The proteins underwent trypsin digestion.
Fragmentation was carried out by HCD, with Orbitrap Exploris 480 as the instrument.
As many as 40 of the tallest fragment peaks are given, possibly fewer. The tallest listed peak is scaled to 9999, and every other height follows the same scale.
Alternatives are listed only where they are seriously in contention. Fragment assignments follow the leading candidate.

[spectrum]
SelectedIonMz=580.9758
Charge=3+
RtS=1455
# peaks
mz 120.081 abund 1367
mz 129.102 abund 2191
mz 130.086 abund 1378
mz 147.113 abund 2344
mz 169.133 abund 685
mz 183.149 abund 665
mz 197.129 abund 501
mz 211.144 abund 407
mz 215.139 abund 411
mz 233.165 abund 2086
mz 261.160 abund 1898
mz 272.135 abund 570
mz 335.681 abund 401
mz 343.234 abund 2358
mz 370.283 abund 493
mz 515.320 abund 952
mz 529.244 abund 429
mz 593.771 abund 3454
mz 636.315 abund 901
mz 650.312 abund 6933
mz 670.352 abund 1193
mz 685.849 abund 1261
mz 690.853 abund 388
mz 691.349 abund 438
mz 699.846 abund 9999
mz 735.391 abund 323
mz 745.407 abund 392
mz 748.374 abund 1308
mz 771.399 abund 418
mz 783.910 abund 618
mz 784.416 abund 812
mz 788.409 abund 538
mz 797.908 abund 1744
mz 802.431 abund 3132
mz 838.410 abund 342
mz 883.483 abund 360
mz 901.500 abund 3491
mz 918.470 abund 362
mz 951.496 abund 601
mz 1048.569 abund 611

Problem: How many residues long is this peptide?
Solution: Peptide length = 14 residues.

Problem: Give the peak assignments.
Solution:
- y1 +K, 147.113
- y3 +PV, 343.234
- y12^2, 735.391
- b2 +RD, 272.135
- b8^2, 529.244
- b9^2 +E, 593.771
- b10^2 +L, 650.312
- b11^2 +V, 699.846
- b12^2 +P, 748.374
- b13^2 +V, 797.908
- y1-H2O, 129.102
- y1-NH3, 130.086
- y13-H2O^2, 783.910
- int. VP-CO, 169.133
- int. VP, 197.129
- y13-H2O^2+i, 784.416

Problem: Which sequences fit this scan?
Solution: RDERELEEELVPVK (0.99)

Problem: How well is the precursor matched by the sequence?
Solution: The computed m/z is 580.9757; the error is therefore +0.1 ppm.

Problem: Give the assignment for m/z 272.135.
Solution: m/z 272.135 is assigned as b2, that is, the first 2 residues (RD), charge 1+.

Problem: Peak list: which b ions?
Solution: b2, b8, b9, b10, b11, b12 and b13.

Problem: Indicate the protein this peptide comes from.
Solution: Tubulin/FtsZ GTPase (Amuc_0152, B2ULV2), residues 385 to 398.